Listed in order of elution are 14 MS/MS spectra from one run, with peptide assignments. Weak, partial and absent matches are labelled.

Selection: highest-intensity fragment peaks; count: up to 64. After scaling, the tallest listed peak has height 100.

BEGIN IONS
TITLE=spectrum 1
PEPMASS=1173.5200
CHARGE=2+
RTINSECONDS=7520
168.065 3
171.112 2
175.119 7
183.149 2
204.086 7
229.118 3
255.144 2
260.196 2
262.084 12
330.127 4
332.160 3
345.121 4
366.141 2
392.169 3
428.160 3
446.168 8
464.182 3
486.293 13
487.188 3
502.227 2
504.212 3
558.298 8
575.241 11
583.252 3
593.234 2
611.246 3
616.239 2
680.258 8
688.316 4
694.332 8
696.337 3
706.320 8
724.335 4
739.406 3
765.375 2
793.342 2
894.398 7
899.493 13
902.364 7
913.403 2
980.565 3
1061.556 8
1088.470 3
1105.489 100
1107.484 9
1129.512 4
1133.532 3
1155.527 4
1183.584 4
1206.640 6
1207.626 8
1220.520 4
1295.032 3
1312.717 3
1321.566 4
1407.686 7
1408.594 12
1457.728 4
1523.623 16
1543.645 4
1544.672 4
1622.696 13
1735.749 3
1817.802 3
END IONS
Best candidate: TC[Carbamidomethyl]TTFIVDSTDPGGTLC[Carbamidomethyl]QC[Carbamidomethyl]GR
Posterior probability: 99%
Protein match: Transient receptor potential cation channel subfamily M member 4 (TRPM4, Q8TD43)
Peak identities: 1105.489 (y10), 1523.623 (y14), 1622.696 (y15), 1408.594 (y13), 262.084 (b2), 706.320 (b6-H2O), 680.258 (y5), 446.168 (b4-H2O), 894.398 (y7), 175.119 (y1), 1321.566 (y12), 724.335 (b6), 1220.520 (y11), 345.121 (b3-H2O), 1735.749 (y16), 583.252 (a5), 696.337 (a6), 392.169 (y3), 611.246 (b5), 1088.470 (y10-NH3), 464.182 (b4), 793.342 (y6), 593.234 (b5-H2O)

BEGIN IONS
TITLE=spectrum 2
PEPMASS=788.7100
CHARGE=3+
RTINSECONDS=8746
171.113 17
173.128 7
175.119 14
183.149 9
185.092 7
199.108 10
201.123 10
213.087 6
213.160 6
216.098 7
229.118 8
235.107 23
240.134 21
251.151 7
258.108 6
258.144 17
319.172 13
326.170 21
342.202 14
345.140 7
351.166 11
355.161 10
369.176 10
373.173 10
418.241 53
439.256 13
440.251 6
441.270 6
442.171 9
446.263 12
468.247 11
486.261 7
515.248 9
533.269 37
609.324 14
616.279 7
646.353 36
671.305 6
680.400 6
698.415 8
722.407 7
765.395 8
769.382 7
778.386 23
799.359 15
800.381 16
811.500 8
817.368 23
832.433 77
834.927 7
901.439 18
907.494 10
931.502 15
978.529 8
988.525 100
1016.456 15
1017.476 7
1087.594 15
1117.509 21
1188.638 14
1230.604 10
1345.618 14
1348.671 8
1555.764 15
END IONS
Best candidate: VASEQSSQPTC[Carbamidomethyl]TVGVWIDVGSR at M+1
Posterior probability: 85%
Lower-ranked matches: VASEQSSQ[Deamidated]PTC[Carbamidomethyl]TVGVWIDVGSR 5%
Protein match: Cytochrome b-c1 complex subunit 1, mitochondrial (UQCRC1, P31930)
Peak identities for the leading candidate: 988.525 (y9), 832.433 (y7), 418.241 (y4), 533.269 (y5), 646.353 (y6), 817.368 (b8), 240.134 (b3-H2O), 258.144 (b3), 171.113 (b2), 799.359 (b8-H2O), 1087.594 (y10), 931.502 (y8), 1188.638 (y11), 175.119 (y1), 319.172 (y3), 201.123 (internal-TV), 369.176 (b4-H2O), 199.108 (internal-PT), 515.248 (b5), 1348.671 (y12), 229.118 (internal-ID), 173.128 (internal-TV-CO), 345.140 (internal-SEQ), 216.098 (internal-QS), 616.279 (internal-PTC[Carbamidomethyl]TVG), 671.305 (b7-H2O), 258.108 (internal-EQ)

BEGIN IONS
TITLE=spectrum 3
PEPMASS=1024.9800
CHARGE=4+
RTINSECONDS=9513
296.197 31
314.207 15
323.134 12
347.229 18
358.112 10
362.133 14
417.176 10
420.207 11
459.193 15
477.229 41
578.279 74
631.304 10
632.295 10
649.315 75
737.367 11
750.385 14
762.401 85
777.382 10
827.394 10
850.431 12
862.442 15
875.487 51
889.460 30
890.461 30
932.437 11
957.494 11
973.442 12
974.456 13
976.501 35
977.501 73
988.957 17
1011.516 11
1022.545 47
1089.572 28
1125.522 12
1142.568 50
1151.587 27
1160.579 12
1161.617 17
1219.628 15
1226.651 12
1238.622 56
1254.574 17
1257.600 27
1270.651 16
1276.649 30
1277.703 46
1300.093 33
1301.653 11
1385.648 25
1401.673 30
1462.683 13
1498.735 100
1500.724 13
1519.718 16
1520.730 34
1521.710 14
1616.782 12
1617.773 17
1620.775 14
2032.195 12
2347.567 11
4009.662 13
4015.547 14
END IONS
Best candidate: SNNTSKPSHSVDAHTAEVNC[Carbamidomethyl]LSFN[Deamidated]PYSEFILATGSADK
Posterior probability: 45%
Lower-ranked matches: SNNTSKPSHSVDAHTAEVNC[Carbamidomethyl]LSFNPYSEFILATGSADK at M+1 45%
Protein match: Histone-binding protein RBBP4 (RBBP4, Q09028)
Peak identities for the leading candidate: 1498.735 (y14), 762.401 (y8), 649.315 (y7), 578.279 (y6), 1238.622 (y12), 875.487 (y9), 1022.545 (y10), 477.229 (y5), 1300.093 (b24^2), 1401.673 (y13), 1151.587 (y11), 988.957 (b19^2), 1254.574 (b12), 1462.683 (b14), 1125.522 (b21^2), 420.207 (y4), 632.295 (b6), 631.304 (y7-H2O), 417.176 (b4)

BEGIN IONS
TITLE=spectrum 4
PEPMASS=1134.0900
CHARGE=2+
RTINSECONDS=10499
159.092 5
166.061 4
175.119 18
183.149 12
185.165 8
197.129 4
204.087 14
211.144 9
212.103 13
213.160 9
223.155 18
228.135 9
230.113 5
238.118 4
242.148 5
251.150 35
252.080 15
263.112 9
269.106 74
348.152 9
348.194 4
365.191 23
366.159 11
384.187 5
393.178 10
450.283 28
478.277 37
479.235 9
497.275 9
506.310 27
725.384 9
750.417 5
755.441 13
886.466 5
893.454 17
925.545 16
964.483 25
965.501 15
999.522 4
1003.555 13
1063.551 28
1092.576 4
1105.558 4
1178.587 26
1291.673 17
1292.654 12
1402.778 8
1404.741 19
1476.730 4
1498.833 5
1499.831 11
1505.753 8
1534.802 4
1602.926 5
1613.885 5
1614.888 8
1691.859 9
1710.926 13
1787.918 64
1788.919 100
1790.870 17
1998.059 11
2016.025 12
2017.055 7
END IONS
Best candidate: MHPLPGTQLLDVAGGTGDIAFR at M+1
Posterior probability: 90%
Protein match: 2-methoxy-6-polyprenyl-1,4-benzoquinol methylase, mitochondrial (COQ5, Q5HYK3)
Peak identities: 1788.919 (y18 isotope), 269.106 (b2), 1787.918 (y18), 1063.551 (y11), 506.310 (y4), 1178.587 (y12), 964.483 (y10), 1404.741 (y14), 175.119 (y1), 893.454 (y9), 1291.673 (y13), 366.159 (b3), 1998.059 (y20), 228.135 (internal-VAG), 497.275 (internal-PGTQL), 348.152 (b3-H2O), 479.235 (b4), 384.187 (internal-PGTQ), 999.522 (y20^2)

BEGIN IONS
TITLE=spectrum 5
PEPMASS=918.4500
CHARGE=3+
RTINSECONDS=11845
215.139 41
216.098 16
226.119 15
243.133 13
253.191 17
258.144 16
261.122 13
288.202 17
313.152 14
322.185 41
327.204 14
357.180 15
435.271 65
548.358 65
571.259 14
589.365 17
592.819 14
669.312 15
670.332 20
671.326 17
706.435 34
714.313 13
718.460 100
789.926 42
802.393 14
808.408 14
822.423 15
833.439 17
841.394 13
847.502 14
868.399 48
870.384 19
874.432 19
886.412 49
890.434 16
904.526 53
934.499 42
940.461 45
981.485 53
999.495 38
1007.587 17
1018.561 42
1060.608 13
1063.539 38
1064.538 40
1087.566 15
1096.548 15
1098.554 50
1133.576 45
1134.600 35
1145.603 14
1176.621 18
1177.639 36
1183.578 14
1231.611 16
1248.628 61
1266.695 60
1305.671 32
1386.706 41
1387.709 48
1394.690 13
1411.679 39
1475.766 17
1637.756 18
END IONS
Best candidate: FAHTNVESLVNEYDDNGEGIILFR at M+1
Posterior probability: 90%
Protein match: Protein disulfide-isomerase A3 (PDIA3, P30101)
Peak identities: 718.460 (y6), 548.358 (y4), 435.271 (y3), 1248.628 (y11), 981.485 (b9-H2O), 904.526 (y8), 1098.554 (b10), 886.412 (b8), 868.399 (b8-H2O), 1133.576 (y10), 1018.561 (y9), 322.185 (y2), 1411.679 (y12), 999.495 (b9), 670.332 (b6), 1637.756 (y14-NH3), 671.326 (b12^2), 1231.611 (y11-NH3), 216.098 (internal-TN), 847.502 (y7), 571.259 (b5), 327.204 (internal-LVN)

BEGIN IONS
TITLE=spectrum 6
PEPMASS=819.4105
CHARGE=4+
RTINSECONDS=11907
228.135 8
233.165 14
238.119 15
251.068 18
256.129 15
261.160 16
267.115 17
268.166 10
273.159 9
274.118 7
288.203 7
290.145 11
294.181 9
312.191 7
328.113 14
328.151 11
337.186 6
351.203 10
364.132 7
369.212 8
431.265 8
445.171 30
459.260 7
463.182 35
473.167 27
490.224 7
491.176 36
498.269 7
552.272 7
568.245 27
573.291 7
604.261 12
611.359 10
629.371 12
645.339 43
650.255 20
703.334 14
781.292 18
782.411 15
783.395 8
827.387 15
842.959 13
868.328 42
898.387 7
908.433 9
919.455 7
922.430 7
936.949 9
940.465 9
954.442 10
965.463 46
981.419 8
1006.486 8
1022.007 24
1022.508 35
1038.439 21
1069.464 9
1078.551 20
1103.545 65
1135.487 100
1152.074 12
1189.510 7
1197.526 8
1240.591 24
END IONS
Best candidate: [Gln->pyro-Glu]-QESYLGPTLFLLGGNSQFVHPSHHPEIMR
Posterior probability: 99%
Protein match: sn-1-specific diacylglycerol lipase ABHD11 (ABHD11, Q8NFV4)
Peak identities: 1103.545 (y9), 965.463 (y17^2), 645.339 (y5), 491.176 (b4), 1022.508 (y18^2 isotope), 463.182 (a4), 473.167 (b4-H2O), 1240.591 (y10), 1022.007 (y18^2), 1078.551 (y19^2), 238.119 (internal-GPT-H2O), 782.411 (y6), 256.129 (internal-GPT), 328.113 (b3), 1152.074 (y20^2), 604.261 (b5), 954.442 (b9-H2O), 268.166 (internal-LGP), 908.433 (y15^2), 294.181 (internal-PTL-H2O), 936.949 (y16^2), 228.135 (internal-LGG), 369.212 (internal-LGPT), 1006.486 (y8), 431.265 (internal-FLLG), 552.272 (y9^2), 919.455 (y7), 312.191 (internal-PTL), 459.260 (internal-PTLF)

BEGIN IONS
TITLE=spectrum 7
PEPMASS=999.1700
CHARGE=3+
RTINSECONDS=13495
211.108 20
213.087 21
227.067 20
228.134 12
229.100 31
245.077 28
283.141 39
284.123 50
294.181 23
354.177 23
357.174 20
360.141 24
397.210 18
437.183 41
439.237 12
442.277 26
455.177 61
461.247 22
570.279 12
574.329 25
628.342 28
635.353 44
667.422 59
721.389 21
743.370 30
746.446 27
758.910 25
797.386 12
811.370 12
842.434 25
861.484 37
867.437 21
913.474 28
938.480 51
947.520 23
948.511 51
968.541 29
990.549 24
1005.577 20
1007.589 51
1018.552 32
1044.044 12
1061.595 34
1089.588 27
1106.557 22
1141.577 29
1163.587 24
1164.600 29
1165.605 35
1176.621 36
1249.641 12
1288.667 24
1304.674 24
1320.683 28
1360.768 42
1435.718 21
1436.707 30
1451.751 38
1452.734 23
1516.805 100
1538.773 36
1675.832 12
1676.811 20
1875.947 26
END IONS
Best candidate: QVEDLQATFSSIHSFQDLSSSILAQSR at M+1
Posterior probability: 90%
Protein match: Perilipin-3 (PLIN3, O60664)
Peak identities: 455.177 (b4-NH3), 948.511 (y9), 938.480 (y17^2), 1451.751 (y13), 861.484 (y8), 1176.621 (y11), 1538.773 (y14), 1061.595 (y10), 1141.577 (y21^2), 1875.947 (y17), 574.329 (y5), 1304.674 (y12), 461.247 (y4), 357.174 (b3), 211.108 (b2-NH3), 228.134 (b2), 1675.832 (y15)

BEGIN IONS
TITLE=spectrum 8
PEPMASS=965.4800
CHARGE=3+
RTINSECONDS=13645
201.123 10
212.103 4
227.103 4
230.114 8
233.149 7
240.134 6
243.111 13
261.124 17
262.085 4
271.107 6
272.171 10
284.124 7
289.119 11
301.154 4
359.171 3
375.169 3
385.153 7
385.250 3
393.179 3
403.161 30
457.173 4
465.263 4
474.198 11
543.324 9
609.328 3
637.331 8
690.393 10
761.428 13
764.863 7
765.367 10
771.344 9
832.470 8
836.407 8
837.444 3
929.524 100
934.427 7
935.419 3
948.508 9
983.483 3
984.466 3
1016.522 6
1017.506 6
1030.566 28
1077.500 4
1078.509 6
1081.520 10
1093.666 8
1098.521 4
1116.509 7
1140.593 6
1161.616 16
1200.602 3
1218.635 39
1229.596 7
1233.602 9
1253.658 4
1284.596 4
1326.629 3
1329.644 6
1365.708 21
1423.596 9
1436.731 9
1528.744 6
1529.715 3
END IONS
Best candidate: KEEHLSIEDFTQAFGMTPAAFSALPR at M+1
Posterior probability: 90%
Protein match: Villin-1 (VIL1, P09327)
Peak identities: 929.524 (y9), 1218.635 (y12), 1030.566 (y10), 1365.708 (y13), 1161.616 (y11), 761.428 (y7), 272.171 (y2), 690.393 (y6), 765.367 (b13^2 isotope), 1081.520 (b9), 201.123 (internal-LS), 1436.731 (y14), 543.324 (y5), 637.331 (b5), 832.470 (y8), 230.114 (internal-TQ), 764.863 (b13^2), 1528.744 (b13), 1329.644 (b11), 240.134 (b2-H2O), 465.263 (y9^2), 212.103 (internal-TQ-H2O), 837.444 (b7), 385.250 (y3), 1200.602 (y12-H2O)

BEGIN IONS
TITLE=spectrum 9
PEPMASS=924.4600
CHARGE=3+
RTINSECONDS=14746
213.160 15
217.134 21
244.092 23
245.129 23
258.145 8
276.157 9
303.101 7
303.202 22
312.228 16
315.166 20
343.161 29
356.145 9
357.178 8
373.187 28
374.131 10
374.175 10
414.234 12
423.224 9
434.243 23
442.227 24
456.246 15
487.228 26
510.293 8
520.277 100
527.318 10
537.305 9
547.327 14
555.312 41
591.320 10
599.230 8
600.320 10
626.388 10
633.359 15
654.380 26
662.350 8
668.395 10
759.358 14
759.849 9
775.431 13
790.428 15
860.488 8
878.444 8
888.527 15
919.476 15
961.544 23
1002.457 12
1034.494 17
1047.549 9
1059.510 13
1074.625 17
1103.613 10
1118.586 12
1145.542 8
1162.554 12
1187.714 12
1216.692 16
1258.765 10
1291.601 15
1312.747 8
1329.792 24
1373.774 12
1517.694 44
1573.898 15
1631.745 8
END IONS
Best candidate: AGDVVLVIPFQNPEEQDEGWLMGVK at M+1
Posterior probability: 60%
Lower-ranked matches: AGDVVLVIPFQN[Deamidated]PEEQDEGWLMGVK 15%; AGDVVLVIPFQ[Deamidated]NPEEQDEGWLMGVK 15%
Protein match: Myc box-dependent-interacting protein 1 (BIN1, O00499)
Peak identities for the leading candidate: 1517.694 (y13), 555.312 (b6), 343.161 (b4), 373.187 (internal-PFQ), 487.228 (internal-PFQN), 654.380 (b7), 442.227 (b5), 244.092 (b3), 434.243 (y4), 303.202 (y3), 315.166 (a4), 1034.494 (y9), 312.228 (internal-VVL), 919.476 (y8), 790.428 (y7), 1291.601 (y11), 759.358 (y13^2), 547.327 (y5), 1162.554 (y10), 414.234 (a5), 1002.457 (y17^2), 527.318 (a6), 626.388 (a7), 537.305 (b6-H2O), 356.145 (internal-PEE), 1145.542 (y10-NH3), 1631.745 (y14), 599.230 (internal-PEEQD)

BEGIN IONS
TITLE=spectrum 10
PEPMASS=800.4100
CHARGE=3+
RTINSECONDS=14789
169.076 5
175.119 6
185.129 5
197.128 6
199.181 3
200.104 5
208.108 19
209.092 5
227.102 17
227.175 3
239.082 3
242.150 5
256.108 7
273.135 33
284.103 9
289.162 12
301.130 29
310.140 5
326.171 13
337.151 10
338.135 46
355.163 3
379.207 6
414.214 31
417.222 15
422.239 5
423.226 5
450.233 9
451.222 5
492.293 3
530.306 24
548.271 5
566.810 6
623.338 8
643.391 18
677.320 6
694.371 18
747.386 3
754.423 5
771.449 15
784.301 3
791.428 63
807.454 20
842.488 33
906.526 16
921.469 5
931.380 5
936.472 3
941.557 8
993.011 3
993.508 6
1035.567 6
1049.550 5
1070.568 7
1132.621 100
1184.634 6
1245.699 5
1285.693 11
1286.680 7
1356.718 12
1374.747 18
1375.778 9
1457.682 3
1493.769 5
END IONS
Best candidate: NWLLFAC[Carbamidomethyl]HATNEVAQLIQGGR at M+1
Posterior probability: 90%
Protein match: Mitochondrial pyruvate carrier 1 (MPC1, Q9Y5U8)
Peak identities: 273.135 (a2), 842.488 (y8), 414.214 (b3), 301.130 (b2), 530.306 (y5), 643.391 (y6), 771.449 (y7), 417.222 (y4), 289.162 (y3), 1356.718 (y13), 1285.693 (y12), 284.103 (b2-NH3), 941.557 (y9), 1184.634 (y11), 175.119 (y1), 993.508 (y18^2 isotope), 548.271 (b9-H2O^2), 1049.550 (y19^2), 754.423 (y7-NH3), 1493.769 (y14), 993.011 (y18^2), 936.472 (y17^2), 1457.682 (b12), 747.386 (y14^2)

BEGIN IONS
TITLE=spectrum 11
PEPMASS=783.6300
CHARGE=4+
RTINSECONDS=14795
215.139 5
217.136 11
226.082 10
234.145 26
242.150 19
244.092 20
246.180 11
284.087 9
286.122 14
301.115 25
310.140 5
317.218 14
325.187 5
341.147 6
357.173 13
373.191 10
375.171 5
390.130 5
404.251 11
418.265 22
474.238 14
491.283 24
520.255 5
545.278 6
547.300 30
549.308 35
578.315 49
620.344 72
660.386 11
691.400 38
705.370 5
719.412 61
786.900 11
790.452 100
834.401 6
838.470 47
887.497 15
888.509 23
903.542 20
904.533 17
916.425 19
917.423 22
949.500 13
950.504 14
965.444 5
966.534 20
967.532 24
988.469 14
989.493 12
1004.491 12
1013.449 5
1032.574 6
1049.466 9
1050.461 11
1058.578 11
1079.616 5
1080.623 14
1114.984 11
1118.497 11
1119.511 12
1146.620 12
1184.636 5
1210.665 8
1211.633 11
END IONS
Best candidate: GQDMETEAHQNKLEEMINELAVAMTAVK at M+1
Posterior probability: 70%
Lower-ranked matches: GQDMETEAHQN[Deamidated]KLEEMINELAVAMTAVK 10%; GQDMETEAHQ[Deamidated]NKLEEMINELAVAMTAVK 5%
Protein match: Transmembrane emp24 domain-containing protein 2 (TMED2, Q15363)
Peak identities for the leading candidate: 790.452 (y8), 620.344 (y6), 719.412 (y7), 549.308 (y5), 301.115 (b3), 418.265 (y4), 903.542 (y9), 242.150 (internal-AVA), 317.218 (y3), 1146.620 (y11), 246.180 (y2), 373.191 (internal-AVAM), 284.087 (b3-NH3), 1032.574 (y10), 375.171 (internal-AMTA), 390.130 (internal-EEM)

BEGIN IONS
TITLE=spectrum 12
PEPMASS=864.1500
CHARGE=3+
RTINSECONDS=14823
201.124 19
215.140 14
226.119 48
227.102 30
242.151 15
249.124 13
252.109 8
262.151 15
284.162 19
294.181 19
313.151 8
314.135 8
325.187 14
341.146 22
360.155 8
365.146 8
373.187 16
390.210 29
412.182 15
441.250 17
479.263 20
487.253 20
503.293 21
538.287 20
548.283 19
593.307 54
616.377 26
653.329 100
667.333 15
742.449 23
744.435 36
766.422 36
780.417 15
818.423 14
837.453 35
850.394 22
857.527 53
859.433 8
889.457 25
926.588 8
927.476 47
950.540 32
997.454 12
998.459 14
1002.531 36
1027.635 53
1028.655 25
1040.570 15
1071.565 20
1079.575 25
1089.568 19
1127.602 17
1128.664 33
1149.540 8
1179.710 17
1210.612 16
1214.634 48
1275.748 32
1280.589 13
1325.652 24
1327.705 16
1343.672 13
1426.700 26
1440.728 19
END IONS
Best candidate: DIIHNPQALSPQFTGILQLLQSR at M+1
Posterior probability: 90%
Protein match: Integrator complex subunit 3 (INTS3, Q68E01)
Peak identities: 593.307 (b5), 1027.635 (y9), 857.527 (y7), 744.435 (y6), 1002.531 (b9), 1128.664 (y10), 950.540 (y17^2), 1275.748 (y11), 390.210 (y3), 616.377 (y5), 889.457 (b8), 503.293 (y4), 1071.565 (b10-H2O), 479.263 (b4), 201.124 (a2), 1089.568 (b10), 373.187 (y3-NH3), 262.151 (y2), 818.423 (b7), 313.151 (internal-SPQ)

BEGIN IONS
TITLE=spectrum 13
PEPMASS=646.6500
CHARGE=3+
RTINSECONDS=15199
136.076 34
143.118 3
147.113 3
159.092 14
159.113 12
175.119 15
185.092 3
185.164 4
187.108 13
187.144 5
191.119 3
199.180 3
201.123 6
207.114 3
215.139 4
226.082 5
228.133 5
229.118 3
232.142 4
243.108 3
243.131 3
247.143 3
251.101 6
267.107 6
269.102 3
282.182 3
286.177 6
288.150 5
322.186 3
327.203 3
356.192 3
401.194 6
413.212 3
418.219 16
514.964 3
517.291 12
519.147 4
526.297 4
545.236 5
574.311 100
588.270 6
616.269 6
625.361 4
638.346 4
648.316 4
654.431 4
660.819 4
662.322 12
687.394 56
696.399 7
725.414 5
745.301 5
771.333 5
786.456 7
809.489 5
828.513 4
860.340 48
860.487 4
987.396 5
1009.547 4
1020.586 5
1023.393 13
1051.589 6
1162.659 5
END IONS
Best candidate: GVNEC[Carbamidomethyl]DIESFVLGVWGR at M+1
Posterior probability: 90%
Protein match: Tubulointerstitial nephritis antigen-like (TINAGL1, Q9GZM7)
Peak identities: 574.311 (y5), 687.394 (y6), 418.219 (y3), 175.119 (y1), 159.092 (immonium W), 517.291 (y4), 786.456 (y7), 401.194 (y3-NH3), 201.123 (internal-DI-CO), 232.142 (y2), 519.147 (internal-NEC[Carbamidomethyl]D), 247.143 (internal-FV), 229.118 (internal-DI)

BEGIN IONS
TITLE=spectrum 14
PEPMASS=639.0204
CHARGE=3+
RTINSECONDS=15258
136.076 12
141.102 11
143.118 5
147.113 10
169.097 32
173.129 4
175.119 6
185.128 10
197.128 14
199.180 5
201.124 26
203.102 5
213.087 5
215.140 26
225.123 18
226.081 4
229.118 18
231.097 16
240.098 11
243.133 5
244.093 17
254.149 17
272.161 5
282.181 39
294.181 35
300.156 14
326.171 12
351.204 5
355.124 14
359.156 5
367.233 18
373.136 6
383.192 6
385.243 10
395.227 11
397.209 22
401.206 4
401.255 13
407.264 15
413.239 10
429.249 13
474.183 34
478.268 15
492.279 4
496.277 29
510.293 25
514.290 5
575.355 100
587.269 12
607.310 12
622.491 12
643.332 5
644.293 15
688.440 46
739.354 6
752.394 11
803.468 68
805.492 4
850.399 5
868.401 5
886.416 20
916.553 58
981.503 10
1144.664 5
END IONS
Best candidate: ELGLTEQDIIDLPALFK
Posterior probability: 99%
Protein match: Protein-arginine deiminase type-2 (PADI2, Q9Y2J8)
Peak identities: 575.355 (y5), 803.468 (y7), 916.553 (y8), 688.440 (y6), 282.181 (internal-LPA), 294.181 (y2), 474.183 (internal-TEQD), 169.097 (internal-PA), 496.277 (b5-H2O), 201.124 (internal-DI-CO), 215.140 (a2), 397.209 (internal-DLPA), 886.416 (b8), 229.118 (internal-DI), 225.123 (b2-H2O), 244.093 (internal-QD), 231.097 (internal-TE), 407.264 (y3), 300.156 (b3), 355.124 (internal-EQD-H2O), 429.249 (internal-PALF), 326.171 (internal-DLP), 395.227 (b4-H2O), 141.102 (internal-PA-CO), 385.243 (a4), 185.128 (internal-AL), 147.113 (y1), 413.239 (b4), 373.136 (internal-EQD), 359.156 (internal-TEQ), 203.102 (internal-TE-CO), 213.087 (internal-TE-H2O), 272.161 (a3), 643.332 (b6), 1144.664 (y10), 868.401 (b8-H2O), 243.133 (b2), 514.290 (b5), 401.206 (internal-GLTE)

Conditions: Species sampled: Homo sapiens. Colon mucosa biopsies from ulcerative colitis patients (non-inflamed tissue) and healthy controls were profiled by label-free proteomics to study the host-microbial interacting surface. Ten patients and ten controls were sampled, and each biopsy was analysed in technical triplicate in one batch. Conditions of this sample: material: colon mucosa biopsy (sigmoid); clinical group: ulcerative colitis (non-inflamed tissue); method: nanoLC C18, Q Exactive Plus, positive DDA, label-free. The proteins underwent trypsin digestion. Fragmentation method: HCD.